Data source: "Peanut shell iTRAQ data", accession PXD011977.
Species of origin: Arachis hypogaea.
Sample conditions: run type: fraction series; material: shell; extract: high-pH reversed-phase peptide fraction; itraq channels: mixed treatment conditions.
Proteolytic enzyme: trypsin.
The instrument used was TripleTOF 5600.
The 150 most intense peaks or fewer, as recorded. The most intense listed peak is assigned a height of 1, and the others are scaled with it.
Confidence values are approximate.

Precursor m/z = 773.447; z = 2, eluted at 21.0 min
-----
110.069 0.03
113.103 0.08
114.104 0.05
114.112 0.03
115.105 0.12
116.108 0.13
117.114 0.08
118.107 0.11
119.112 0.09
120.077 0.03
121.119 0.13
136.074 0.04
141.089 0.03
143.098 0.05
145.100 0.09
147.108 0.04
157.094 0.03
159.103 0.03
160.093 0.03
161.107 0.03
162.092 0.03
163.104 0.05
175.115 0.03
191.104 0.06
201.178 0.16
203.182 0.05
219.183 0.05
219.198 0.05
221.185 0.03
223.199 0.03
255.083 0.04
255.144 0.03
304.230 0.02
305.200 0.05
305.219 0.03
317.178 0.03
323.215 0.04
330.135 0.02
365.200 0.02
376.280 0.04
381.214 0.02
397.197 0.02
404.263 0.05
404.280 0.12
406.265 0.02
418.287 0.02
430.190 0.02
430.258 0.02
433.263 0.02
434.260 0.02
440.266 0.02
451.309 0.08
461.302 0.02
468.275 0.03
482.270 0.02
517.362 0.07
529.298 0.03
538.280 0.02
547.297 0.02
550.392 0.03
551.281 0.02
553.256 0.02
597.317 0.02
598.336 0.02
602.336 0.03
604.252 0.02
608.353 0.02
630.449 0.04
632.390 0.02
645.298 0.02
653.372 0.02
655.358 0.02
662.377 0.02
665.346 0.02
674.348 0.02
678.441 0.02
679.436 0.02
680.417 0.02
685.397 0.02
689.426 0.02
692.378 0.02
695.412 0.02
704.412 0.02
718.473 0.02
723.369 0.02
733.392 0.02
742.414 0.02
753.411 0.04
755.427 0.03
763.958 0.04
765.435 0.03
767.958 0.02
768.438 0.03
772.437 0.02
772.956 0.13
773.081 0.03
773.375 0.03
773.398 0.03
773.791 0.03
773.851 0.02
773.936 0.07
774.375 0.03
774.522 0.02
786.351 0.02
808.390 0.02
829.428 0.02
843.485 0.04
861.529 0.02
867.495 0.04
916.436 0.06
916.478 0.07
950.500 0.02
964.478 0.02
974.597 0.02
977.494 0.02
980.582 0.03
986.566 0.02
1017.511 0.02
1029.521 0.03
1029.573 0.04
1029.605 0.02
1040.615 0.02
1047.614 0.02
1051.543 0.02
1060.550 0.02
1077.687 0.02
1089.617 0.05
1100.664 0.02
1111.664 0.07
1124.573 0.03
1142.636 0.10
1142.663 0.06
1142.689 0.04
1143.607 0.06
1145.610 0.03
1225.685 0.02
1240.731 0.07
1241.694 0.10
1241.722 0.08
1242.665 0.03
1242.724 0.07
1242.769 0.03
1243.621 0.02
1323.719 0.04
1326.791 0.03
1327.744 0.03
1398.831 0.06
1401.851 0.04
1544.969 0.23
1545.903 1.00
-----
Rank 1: [iTRAQ8plex]-VLISGSIHYPR
Match probability: 90%
Modifications: an iTRAQ 8-plex tag on the N-terminus; Elemental formula: C64[13C]7H116N19[15N]O18; Theoretical neutral mass: 1544.8982 Da; Intensity explained: 36%; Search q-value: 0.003
Annotated peaks: 110.07: immonium H | 113.10: reporter | 114.10: reporter | 114.11: reporter | 115.11: reporter | 116.11: reporter | 117.11: reporter | 118.11: reporter | 119.11: reporter | 121.12: reporter | 136.07: immonium Y | 175.12: y1 | 255.14: y2-NH3 | 376.28: a1 | 404.28: b1 | 517.36: b2 | 630.45: b3 | 829.43: y7 | 861.53: b6 | 916.48: y8 | 974.60: b7 | 1111.66: b8 | 1142.64: y10 | 1545.90: precursor